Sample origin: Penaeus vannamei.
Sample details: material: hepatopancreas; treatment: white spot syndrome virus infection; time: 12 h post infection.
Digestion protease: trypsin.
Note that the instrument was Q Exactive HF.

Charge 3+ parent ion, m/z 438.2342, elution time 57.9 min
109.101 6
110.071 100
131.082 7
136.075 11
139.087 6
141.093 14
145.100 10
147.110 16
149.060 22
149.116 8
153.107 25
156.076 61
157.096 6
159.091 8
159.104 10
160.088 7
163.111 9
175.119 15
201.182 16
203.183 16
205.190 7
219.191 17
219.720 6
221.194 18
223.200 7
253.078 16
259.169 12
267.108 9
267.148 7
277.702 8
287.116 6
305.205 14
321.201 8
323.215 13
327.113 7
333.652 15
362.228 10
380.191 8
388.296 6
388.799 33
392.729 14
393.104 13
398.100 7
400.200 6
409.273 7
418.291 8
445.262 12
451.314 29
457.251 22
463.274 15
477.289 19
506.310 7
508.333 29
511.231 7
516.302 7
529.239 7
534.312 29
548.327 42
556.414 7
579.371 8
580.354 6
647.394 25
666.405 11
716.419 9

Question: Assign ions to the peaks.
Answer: 156.076 y1 +H; 287.116 y2 +M; 400.200 y3 +L; 529.239 y4 +E; 333.652 y5 2+ +H; 362.228 b1 +(itraq8)-G; 463.274 b2 +T; 534.312 b3 +A; 647.394 b4 +I; 392.729 b5 2+ +H; 457.251 b6 2+ +E; 511.231 y4-H2O; 445.262 b2-H2O; 516.302 b3-H2O; 506.310 a3; 380.191 IHE internal; 110.071 immonium H

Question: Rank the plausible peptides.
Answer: (itraq8)-GTAIHELMH, almost certain

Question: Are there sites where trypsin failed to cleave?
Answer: No, none.

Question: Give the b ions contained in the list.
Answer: b1, b2, b3, b4, b5 and b6.

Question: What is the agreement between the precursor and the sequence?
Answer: That is an error of -7.9 ppm, since the calculated m/z is 438.2377.

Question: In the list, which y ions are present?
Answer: y1, y2, y3, y4 and y5.